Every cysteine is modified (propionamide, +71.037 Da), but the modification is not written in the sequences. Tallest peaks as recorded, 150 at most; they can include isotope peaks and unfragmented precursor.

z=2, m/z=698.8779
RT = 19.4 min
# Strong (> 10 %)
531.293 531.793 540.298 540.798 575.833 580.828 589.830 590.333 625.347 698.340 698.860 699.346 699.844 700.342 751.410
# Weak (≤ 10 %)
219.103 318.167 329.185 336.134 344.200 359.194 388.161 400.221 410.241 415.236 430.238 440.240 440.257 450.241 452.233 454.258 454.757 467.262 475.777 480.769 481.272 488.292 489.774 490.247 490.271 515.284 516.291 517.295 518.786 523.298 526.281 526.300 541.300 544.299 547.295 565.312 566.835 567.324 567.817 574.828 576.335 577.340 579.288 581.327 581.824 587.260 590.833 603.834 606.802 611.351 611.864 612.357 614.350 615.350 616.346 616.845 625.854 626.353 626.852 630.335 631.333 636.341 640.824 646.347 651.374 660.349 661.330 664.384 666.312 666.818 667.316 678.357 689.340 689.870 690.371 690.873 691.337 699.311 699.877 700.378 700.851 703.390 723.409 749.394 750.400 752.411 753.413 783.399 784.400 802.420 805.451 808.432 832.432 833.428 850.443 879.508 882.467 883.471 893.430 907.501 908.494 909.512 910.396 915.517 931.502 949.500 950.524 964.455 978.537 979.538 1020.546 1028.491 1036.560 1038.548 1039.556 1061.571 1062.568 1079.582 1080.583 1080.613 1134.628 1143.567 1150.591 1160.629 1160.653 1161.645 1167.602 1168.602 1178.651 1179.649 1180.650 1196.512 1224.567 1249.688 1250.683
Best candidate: TKEGVVHGVATVAE (very strong)
Molecular formula: C60H101N17O21; Calculated mass: 1395.7358 Da; Share of listed intensity explained: 44%; Bond coverage: 11 of 13; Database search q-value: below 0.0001; Observed mass: 1395.741 Da; Specificity: one end was not made by the enzyme; Order not shown by the fragments: T1-K2, G4-V5
Ions assigned: 318.167 (y3), 490.247 (y5), 646.347 (y7), 783.399 (y8), 882.467 (y9), 1038.548 (y11), 1167.602 (y12), 359.194 (b3), 515.284 (b5), 614.350 (b6), 751.410 (b7), 808.432 (b8), 907.501 (b9), 454.258 (b9(2+)), 978.537 (b10), 489.774 (b10(2+)), 1079.582 (b11), 540.298 (b11(2+)), 1178.651 (b12), 589.830 (b12(2+)), 1249.688 (b13), 625.347 (b13(2+)), 1020.546 (y11-H2O), 480.769 (b10-H2O(2+)), 1061.571 (b11-H2O), 531.293 (b11-H2O(2+)), 1160.629 (b12-H2O), 580.828 (b12-H2O(2+)), 616.346 (b13-H2O(2+)), 879.508 (a9), 689.870 (prec-H2O(2+)), 690.371 (prec-NH3(2+)), 454.757 (b9(2+) 13C), 481.272 (b10-H2O(2+) 13C), 490.271 (b10(2+) 13C), 516.291 (b5 13C), 531.793 (b11-H2O(2+) 13C), 540.798 (b11(2+) 13C), 541.300 (b11(2+) 13C2), 581.327 (b12-H2O(2+) 13C), 581.824 (b12-H2O(2+) 13C2), 590.333 (b12(2+) 13C), 590.833 (b12(2+) 13C2), 615.350 (b6 13C), 616.845 (b13-H2O(2+) 13C), 625.854 (b13(2+) 13C), 626.353 (b13(2+) 13C2), 626.852 (b13(2+) 13C3), 690.873 (prec-NH3(2+) 13C), 752.411 (b7 13C), 753.413 (b7 13C2), 784.400 (y8 13C), 883.471 (y9 13C), 979.538 (b10 13C), 1039.556 (y11 13C), 1062.568 (b11-H2O 13C), 1080.583 (b11 13C), 1168.602 (y12 13C), 1179.649 (b12 13C), 1180.650 (b12 13C2)

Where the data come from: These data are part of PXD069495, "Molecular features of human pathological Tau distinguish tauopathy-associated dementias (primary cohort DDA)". Sample: Homo sapiens. The sample: material: cerebral cortex; clinical group: Alzheimer disease; extract: sarkosyl-insoluble fraction. The peptides come from proteins digested with trypsin. The instrument used was timsTOF Pro.